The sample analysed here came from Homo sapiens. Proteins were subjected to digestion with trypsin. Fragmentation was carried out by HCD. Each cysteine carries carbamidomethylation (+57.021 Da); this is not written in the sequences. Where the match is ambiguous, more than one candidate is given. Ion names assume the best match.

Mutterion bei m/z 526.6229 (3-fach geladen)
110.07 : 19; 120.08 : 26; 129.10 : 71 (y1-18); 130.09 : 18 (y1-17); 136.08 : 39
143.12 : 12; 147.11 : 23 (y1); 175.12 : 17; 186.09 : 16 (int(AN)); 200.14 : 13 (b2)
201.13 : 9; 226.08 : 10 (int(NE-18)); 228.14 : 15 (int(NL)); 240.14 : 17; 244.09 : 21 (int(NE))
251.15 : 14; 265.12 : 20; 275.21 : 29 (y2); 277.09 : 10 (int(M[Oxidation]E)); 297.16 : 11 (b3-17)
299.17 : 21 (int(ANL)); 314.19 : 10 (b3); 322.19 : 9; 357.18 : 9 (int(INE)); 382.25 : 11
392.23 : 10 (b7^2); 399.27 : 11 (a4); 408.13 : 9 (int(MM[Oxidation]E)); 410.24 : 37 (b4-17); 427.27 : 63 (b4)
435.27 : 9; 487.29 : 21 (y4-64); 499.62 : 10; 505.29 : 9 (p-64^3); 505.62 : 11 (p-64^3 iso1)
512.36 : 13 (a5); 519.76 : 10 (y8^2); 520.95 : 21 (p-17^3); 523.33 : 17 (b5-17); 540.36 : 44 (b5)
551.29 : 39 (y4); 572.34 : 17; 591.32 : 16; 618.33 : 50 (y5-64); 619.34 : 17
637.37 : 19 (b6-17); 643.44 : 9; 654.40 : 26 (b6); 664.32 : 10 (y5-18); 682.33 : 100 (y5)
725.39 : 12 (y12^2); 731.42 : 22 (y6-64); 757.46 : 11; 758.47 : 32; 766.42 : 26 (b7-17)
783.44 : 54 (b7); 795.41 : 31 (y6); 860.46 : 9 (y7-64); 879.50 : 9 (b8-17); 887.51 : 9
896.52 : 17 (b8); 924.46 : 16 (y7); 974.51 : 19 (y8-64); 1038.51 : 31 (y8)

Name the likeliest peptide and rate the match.
KANLINELMM[Oxidation]EKK
Match confidence: 0.98
Competing matches: none in contention

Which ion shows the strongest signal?
m/z 682.33 represents y5, namely the last 5 residues (MMEKK), charge 1+.

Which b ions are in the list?
b2, b3, b4, b5, b6, b7 and b8.